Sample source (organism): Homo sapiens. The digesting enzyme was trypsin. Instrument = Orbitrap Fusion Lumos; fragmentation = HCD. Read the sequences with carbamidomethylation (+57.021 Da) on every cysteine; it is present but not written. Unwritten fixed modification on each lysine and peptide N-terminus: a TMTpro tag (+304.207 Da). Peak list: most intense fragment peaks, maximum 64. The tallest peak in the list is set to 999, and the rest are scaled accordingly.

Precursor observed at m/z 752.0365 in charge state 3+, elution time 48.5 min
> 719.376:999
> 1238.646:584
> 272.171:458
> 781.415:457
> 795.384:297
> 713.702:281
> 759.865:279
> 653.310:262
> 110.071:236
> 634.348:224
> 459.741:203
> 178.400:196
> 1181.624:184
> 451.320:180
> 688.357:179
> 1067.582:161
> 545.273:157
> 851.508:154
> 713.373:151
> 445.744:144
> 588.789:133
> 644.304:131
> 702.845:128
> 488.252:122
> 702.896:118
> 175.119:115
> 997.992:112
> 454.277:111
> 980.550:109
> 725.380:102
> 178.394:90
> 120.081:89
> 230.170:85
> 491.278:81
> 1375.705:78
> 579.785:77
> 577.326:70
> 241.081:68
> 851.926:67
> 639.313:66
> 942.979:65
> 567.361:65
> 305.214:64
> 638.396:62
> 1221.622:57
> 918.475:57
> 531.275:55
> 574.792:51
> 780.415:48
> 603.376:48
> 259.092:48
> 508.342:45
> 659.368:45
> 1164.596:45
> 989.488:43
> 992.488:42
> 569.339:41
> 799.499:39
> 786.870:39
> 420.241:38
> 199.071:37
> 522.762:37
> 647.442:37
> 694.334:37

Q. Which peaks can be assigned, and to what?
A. y1 (175.119), y2 (272.171), b3 (577.326), b4 (634.348), b5 (781.415), b6 (918.475), b6++ (459.741), b7++ (488.252), b8++ (545.273), b9++ (588.789), b10++ (653.310), b11++ (702.845), b12++ (759.865), b13++ (795.384), b14++ (851.926), y4-H3PO4 (454.277), y5-H3PO4 (567.361), y6-H3PO4 (638.396), y8-H3PO4 (851.508), y9-H3PO4 (980.550), y10-H3PO4 (1067.582), y11-H3PO4 (1181.624), y12-H3PO4 (1238.646), y13-H3PO4 (1375.705), y13-H3PO4++ (688.357), b9-H2O++ (579.785), b10-H2O++ (644.304), b11-NH3++ (694.334), b13-NH3++ (786.870), b16-H3PO4++ (942.979), precursor-H3PO4+++ (719.376), H immonium (110.071), F immonium (120.081), cleaved tag (305.214)

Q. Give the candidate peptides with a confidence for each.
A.
* SGQGFHGNSEVNAILS(+79.97)PR, confident, 99%

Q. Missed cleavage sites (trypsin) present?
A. The peptide contains none.

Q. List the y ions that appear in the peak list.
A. y1 and y2.

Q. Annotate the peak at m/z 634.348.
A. At m/z 634.348 the ion is b4, which denotes the first 4 residues (SGQG), charge 1+.